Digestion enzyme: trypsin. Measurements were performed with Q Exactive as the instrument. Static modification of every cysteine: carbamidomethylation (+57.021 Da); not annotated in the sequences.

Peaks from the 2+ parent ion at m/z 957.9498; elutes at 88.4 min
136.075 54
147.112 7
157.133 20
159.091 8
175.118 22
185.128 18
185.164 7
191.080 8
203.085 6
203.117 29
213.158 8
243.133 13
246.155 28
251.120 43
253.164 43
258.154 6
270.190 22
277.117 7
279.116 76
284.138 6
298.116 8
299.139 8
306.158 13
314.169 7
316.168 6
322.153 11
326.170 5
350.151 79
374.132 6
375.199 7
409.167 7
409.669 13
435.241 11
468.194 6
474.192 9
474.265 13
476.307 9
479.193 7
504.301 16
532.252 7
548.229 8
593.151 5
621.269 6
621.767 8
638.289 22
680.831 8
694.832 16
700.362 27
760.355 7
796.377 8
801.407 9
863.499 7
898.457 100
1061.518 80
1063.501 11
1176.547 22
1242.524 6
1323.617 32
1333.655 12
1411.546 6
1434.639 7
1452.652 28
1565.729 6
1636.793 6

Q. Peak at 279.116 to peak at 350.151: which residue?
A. The two peaks differ by 71.035; this matches alanine (A), residue mass 71.037.

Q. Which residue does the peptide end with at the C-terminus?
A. R = arginine.

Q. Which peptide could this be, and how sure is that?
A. FMAIEFDYPTPEVEAR, probability 0.99

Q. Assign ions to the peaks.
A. [(136.075, "immonium Y"), (157.133, "internal-AI-CO"), (175.118, "y1"), (185.128, "internal-AI"), (203.085, "internal-MA"), (243.133, "internal-IE"), (246.155, "y2"), (251.120, "a2"), (277.117, "internal-EF"), (279.116, "b2"), (314.169, "internal-AIE"), (316.168, "internal-MAI"), (322.153, "a3"), (326.170, "internal-PEV"), (350.151, "b3"), (375.199, "y3"), (474.265, "y4"), (700.362, "y6"), (801.407, "y7"), (898.457, "y8"), (1061.518, "y9"), (1176.547, "y10"), (1323.617, "y11"), (1434.639, "y12-H2O"), (1452.652, "y12"), (1565.729, "y13"), (1636.793, "y14")]

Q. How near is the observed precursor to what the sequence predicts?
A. Theory gives m/z 957.9508; the error is then -1.0 ppm.

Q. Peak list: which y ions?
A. y1, y2, y3, y4, y6, y7, y8, y9, y10, y11, y12, y13 and y14.

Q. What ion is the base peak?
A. The peak at m/z 898.457 is the ion y8, which here means the last 8 residues (PTPEVEAR), charge 1+.